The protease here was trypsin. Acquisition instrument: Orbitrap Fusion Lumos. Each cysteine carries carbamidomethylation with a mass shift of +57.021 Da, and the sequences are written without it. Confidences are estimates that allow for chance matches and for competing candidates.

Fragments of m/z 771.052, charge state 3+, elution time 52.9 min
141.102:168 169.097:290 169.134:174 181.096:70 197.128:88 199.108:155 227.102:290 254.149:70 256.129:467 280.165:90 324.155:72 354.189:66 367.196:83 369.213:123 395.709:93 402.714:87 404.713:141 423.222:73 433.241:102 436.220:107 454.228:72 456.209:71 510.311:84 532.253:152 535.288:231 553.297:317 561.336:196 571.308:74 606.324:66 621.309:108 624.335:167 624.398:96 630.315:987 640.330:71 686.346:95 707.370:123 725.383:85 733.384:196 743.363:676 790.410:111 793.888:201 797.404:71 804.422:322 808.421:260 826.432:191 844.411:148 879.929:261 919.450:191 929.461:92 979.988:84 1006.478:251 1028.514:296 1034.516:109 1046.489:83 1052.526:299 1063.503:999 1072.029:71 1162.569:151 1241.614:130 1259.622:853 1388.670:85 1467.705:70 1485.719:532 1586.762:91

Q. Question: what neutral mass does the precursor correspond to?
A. 2310.134 Da = 3 × (m/z − 1.00728).

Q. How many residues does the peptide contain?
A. Peptide length = 24 residues.

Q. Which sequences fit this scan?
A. {"PASPTVATTPEPVGSDAGDKNATK": 0.99}

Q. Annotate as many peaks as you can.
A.
- a2, 141.10
- b2, 169.10
- internal-PV-CO, 169.13
- internal-PT-H2O, 181.10
- internal-PV, 197.13
- internal-PT, 199.11
- internal-PE, 227.10
- internal-PVG, 254.15
- b3, 256.13
- internal-PEP, 324.16
- y7^2, 367.20
- internal-PTVA, 369.21
- y8^2, 402.71
- internal-PEPV, 423.22
- y4, 433.24
- b5-H2O, 436.22
- b5, 454.23
- internal-PVGSD, 456.21
- y11^2, 532.25
- b6-H2O, 535.29
- b6, 553.30
- y5, 561.34
- internal-PTVATT, 571.31
- b7-H2O, 606.32
- y13-H2O^2, 621.31
- b7, 624.34
- y13^2, 630.32
- b8-H2O, 707.37
- b8, 725.38
- y7, 733.38
- y15^2, 743.36
- y16^2, 793.89
- y8, 804.42
- b9-H2O, 808.42
- b9, 826.43
- y17^2, 844.41
- y18^2, 879.93
- y9, 919.45
- y19^2, 929.46
- y20^2, 979.99
- y10, 1006.48
- y21^2, 1028.51
- b11-H2O, 1034.52
- b11, 1052.53
- y11, 1063.50
- y22^2, 1072.03
- y12, 1162.57
- y13-H2O, 1241.61
- y13, 1259.62
- y14, 1388.67
- y15-H2O, 1467.71
- y15, 1485.72
- y16, 1586.76

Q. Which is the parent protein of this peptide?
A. DNA (cytosine-5)-methyltransferase 3A (DNMT3A, Q9Y6K1), residues 253 to 276.

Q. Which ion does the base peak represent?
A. What appears at m/z 1063.503 is y11, namely the last 11 residues (GSDAGDKNATK), charge 1+.